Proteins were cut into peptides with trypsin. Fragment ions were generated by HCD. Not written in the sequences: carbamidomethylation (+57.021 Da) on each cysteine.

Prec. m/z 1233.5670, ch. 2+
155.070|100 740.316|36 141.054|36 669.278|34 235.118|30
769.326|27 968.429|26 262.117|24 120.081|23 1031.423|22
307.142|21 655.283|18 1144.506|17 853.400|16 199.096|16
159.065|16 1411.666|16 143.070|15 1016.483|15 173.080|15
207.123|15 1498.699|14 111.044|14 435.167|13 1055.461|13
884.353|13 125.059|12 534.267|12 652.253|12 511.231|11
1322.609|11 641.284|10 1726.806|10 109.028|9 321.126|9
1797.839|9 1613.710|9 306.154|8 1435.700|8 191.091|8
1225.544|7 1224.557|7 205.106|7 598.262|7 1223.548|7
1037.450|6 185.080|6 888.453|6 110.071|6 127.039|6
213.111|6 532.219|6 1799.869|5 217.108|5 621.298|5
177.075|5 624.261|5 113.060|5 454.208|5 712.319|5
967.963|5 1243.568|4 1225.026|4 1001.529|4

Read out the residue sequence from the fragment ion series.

Precursor neutral mass is 2465.119 Da (m/z 1233.5670, charge state 2+).

Reading the y ions from the C-terminus, with water plus a proton (19.018) as the start:
y2 307.142: +288.124 = a gap, perhaps C(+57.02) + K
y3 454.208: +147.066 = F
y4 511.231: +57.023 = G
y5 598.262: +87.031 = S
y6 655.283: +57.021 = G
y7 769.326: +114.043 = N
y8 884.353: +115.027 = D
y9 1031.423: +147.070 = F
y10 1144.506: +113.083 = L/I
y11 1243.568: +99.062 = V
y13 1411.666: +168.098 = a gap, perhaps A + P
y14 1498.699: +87.033 = S
y15 1613.710: +115.011 = D
y16 1726.806: +113.096 = L/I
y17 1797.839: +71.033 = A
MH+ - last y ion: 668.29 = an unassigned stretch

b ions in order from the N-terminus, measured from a proton (1.007):
b? 321.126: +320.119 = an unassigned stretch
b? 435.167: +114.041 = N
b? 532.219: +97.052 = P
b? 669.278: +137.059 = H
b? 740.316: +71.038 = A
b? 853.400: +113.084 = L/I
b? 968.429: +115.029 = D
b? 1055.461: +87.032 = S
b? 1223.548: +168.087 = a gap, perhaps A + P
b? 1322.609: +99.061 = V
b? 1435.700: +113.091 = L/I

These steps get as far as <gap 320.119>NPHALDS<gap 168.087>VLFDNGSGF<gap 288.124>, leaving the gaps open. Each L may be isoleucine.

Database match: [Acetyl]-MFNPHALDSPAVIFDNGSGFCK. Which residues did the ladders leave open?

Gap 320.119 -> [Acetyl]-MF (320.119)
Gap 168.087 -> PA (168.090)
Gap 288.124 -> C[Carbamidomethyl]K (288.126)
Calculated mass 2465.114 Da; observed 2465.119 Da.

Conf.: 99%
What each peak is:
mz,ion
307.142,y2
454.208,y3
511.231,y4
598.262,y5
655.283,y6
769.326,y7
884.353,y8
1031.423,y9
1144.506,y10
1243.568,y11
1411.666,y13
1498.699,y14
1613.710,y15
1726.806,y16
1797.839,y17
1016.483,y19^2
321.126,b2
435.167,b3
532.219,b4
669.278,b5
740.316,b6
853.400,b7
968.429,b8
1055.461,b9
1223.548,b11
1322.609,b12
1435.700,b13
652.253,b5-NH3
1037.450,b9-H2O
641.284,a5
712.319,a6
1224.557,prec-H2O^2
207.123,internal PH-CO
235.118,internal PH
262.117,internal FN
306.154,internal PHA
534.267,internal PHALD
621.298,internal PHALDS
110.071,immonium H
120.081,immonium F